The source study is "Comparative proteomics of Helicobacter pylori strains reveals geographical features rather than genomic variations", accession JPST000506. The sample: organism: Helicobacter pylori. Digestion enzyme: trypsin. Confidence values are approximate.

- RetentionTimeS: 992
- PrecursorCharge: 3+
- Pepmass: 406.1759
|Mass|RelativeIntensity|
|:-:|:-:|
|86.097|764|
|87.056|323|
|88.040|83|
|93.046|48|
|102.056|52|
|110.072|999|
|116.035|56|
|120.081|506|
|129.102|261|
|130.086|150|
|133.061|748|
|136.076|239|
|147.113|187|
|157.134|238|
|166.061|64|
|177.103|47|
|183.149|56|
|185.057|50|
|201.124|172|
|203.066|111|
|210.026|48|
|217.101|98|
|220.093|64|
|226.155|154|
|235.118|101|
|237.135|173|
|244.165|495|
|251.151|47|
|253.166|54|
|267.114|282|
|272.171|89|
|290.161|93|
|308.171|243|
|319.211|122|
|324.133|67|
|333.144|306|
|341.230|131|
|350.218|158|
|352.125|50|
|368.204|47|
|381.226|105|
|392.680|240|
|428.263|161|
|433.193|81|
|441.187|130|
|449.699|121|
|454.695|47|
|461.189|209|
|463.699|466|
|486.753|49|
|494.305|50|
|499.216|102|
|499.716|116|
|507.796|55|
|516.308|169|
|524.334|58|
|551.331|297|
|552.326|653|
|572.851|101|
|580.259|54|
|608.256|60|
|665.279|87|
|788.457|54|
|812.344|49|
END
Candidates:
1. HEGHFGFNASN (secure, 99%)
Mods: none | Elemental formula: C53H69N17O17 | Calculated monoisotopic mass: 1215.5057 Da | Mass error: +0.1 ppm | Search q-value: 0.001 | Species: Helicobacter pylori | Stretches of unproven order: H1-G3
Matched peaks: 87.056 Imm-N | 102.056 Imm-E | 110.072 Imm-H | 116.035 y_1-NH3 | 120.081 Imm-F | 133.061 y_1 | 203.066 y_2-NH3 | 220.093 y_2 | 324.133 b_3 | 333.144 b_6++ | 433.193 a_4 | 454.695 b_8-H2O++ | 461.189 b_4 | 463.699 b_8++ | 499.216 b_9++ | 499.716 b_9++ M+1 | 580.259 a_5 | 608.256 b_5 | 665.279 b_6 | 812.344 b_7